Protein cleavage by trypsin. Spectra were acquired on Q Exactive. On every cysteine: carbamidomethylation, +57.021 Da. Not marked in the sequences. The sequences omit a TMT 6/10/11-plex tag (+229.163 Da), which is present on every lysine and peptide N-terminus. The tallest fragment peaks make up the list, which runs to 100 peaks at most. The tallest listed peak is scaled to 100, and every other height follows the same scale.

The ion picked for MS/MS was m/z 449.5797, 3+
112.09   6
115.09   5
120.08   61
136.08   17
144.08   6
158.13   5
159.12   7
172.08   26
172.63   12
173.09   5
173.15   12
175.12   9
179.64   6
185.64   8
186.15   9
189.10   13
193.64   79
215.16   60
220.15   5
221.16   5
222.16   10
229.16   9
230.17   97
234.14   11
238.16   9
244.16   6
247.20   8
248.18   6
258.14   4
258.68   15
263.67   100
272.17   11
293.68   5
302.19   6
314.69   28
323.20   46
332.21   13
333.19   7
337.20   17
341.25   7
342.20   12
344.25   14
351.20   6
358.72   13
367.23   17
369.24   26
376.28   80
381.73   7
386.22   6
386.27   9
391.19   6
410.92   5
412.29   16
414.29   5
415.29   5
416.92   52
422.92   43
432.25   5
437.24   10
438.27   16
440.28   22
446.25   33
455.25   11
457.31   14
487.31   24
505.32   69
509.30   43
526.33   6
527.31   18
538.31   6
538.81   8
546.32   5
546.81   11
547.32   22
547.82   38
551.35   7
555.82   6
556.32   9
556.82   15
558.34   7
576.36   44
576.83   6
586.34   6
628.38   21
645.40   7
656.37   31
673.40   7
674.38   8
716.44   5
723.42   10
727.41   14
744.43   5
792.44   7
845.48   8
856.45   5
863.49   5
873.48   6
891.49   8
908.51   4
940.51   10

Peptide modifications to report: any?
Yes, list phosphorylation on S3.

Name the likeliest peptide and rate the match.
1. RAS(+79.97)FAEK, 0.99

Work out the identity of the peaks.
376.28 -> y1 | 505.32 -> y2 | 576.36 -> y3 | 723.42 -> y4 | 386.27 -> b1 | 193.64 -> b1²⁺ | 457.31 -> b2 | 229.16 -> b2²⁺ | 487.31 -> y2-H2O | 244.16 -> y2-H2O²⁺ | 558.34 -> y3-H2O | 792.44 -> y5-H3PO4 | 863.49 -> y6-H3PO4 | 432.25 -> y6-H3PO4²⁺ | 440.28 -> b2-NH3 | 526.33 -> b3-H3PO4 | 263.67 -> b3-H3PO4²⁺ | 673.40 -> b4-H3PO4 | 337.20 -> b4-H3PO4²⁺ | 744.43 -> b5-H3PO4 | 873.48 -> b6-H3PO4 | 437.24 -> b6-H3PO4²⁺ | 416.92 -> parent-H3PO4³⁺ | 112.09 -> imm(R-NH3) | 120.08 -> imm(F) | 230.17 -> whole tag

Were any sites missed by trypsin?
Number missed: 1, directly after R1.